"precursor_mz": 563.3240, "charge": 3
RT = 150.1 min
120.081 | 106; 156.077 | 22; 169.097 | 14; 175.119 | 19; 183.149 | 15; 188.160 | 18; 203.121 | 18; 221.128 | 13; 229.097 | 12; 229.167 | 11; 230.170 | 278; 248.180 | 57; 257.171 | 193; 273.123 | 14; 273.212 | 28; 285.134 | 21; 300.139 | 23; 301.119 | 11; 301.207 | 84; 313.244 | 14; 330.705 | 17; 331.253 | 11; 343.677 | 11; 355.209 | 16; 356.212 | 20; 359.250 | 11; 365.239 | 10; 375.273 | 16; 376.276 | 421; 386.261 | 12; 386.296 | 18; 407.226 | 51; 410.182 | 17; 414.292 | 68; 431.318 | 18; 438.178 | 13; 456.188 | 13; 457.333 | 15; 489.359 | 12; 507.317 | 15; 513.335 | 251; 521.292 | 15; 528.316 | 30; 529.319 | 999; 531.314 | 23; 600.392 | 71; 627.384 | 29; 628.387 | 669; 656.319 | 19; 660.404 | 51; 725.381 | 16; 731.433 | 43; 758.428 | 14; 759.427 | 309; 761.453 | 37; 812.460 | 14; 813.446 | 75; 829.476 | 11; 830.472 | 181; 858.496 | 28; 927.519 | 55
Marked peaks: y1 (376.276); y2 (513.335); y2^2 (257.171); y3 (660.404); y3^2 (330.705); y4 (761.453); y5 (830.472); b1 (301.207); b2 (414.292); b3 (529.319); b4 (628.387); b5 (759.427); b6 (858.496); b7 (927.519); y1-NH3 (359.250); y5-H2O (812.460); y5-NH3 (813.446); y5-NH3^2 (407.226); a1 (273.212); a2 (386.296); a4 (600.392); a5 (731.433); VS[Dehydrated] internal (169.097); FH internal (285.134); MVS[Dehydrated] internal (300.139); immonium F (120.081); cleaved tag (230.170)
Suggested sequence: [TMT6plex]-ALDVMVS[Dehydrated]TFHK[TMT6plex] (90%)
Intensity explained: 88%
Protein match: Protein S100-A4 (S100A4, P26447)
Residues whose order the peaks leave open: none

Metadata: Organism of origin: Homo sapiens. Sample conditions: material: lung tissue; clinical group: never-smoker lung adenocarcinoma without EGFR or ALK alteration; extract: tryptic peptides, high-pH reversed-phase fraction, global proteome; fraction: 5. Cleavage enzyme: trypsin. Measured on Q Exactive (HCD).